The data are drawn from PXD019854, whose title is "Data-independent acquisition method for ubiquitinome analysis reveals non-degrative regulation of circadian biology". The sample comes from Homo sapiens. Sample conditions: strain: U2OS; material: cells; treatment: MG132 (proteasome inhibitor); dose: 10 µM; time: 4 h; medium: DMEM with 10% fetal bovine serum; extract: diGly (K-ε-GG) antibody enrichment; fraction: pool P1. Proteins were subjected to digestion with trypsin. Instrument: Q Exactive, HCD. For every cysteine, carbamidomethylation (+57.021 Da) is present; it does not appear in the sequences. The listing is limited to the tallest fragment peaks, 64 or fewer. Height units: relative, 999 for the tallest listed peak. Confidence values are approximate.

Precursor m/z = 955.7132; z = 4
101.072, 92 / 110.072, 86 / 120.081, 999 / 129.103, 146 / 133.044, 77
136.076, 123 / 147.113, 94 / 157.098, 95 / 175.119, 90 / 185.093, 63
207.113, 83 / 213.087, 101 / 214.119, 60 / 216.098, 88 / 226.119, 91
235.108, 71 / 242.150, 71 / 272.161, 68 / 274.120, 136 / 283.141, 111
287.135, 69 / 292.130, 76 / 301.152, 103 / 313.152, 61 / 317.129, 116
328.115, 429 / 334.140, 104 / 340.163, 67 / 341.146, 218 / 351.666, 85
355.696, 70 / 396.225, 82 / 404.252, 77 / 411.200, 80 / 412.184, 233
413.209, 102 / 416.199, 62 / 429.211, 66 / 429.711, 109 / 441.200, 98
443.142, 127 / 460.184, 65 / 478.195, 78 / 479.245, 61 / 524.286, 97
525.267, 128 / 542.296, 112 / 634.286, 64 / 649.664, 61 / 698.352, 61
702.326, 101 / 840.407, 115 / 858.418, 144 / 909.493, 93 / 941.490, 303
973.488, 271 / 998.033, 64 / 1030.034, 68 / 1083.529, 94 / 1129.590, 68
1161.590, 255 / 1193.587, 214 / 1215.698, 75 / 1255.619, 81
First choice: QSAAALCVGVGSFADPDDLPGLAHFLEHM(ox)VFM(ox)GSLK
Reliability: 90%
Next best: -
PTMs: oxidation on M29 and oxidation on M32 | Precursor error: +3.4 ppm | Species: Homo sapiens | Stretches of unproven order: Q1-S2, V8-G9, V10-D15, P16-D18, P20-V30, F31-M32, G33-L35
Labelled peaks: a1 (101.072), imm. H (110.072), imm. F (120.081), y1-H2O (129.103), imm. C(cam) (133.044), y1 (147.113), internal VG (157.098), internal DP-CO (185.093), internal SF-CO (207.113), internal DP (213.087), internal AAA (214.119), b2 (216.098), internal SF (235.108), internal GLA (242.150), internal GSF-H2O (274.120), b3 (287.135), internal GSF (292.130), internal SAAA (301.152), internal CVG (317.129), internal DPD (328.115), internal FAD (334.140), b4-H2O (340.163), b4-NH3 (341.146), y4 (404.252), b5-H2O (411.200), b5-NH3 (412.184), internal AALC (416.199), b5 (429.211), internal PDDL (441.200), internal DPDD (443.142), b6-H2O (524.286), b6-NH3 (525.267), b6 (542.296), y6 (698.352), b7 (702.326), b9-H2O (840.407), b9 (858.418), y17-CH4SO++ (941.490), y17++ (973.488), y18-CH4SO++ (998.033), y18++ (1030.034), b12-H2O (1083.529), y21-CH4SO++ (1161.590), y21++ (1193.587)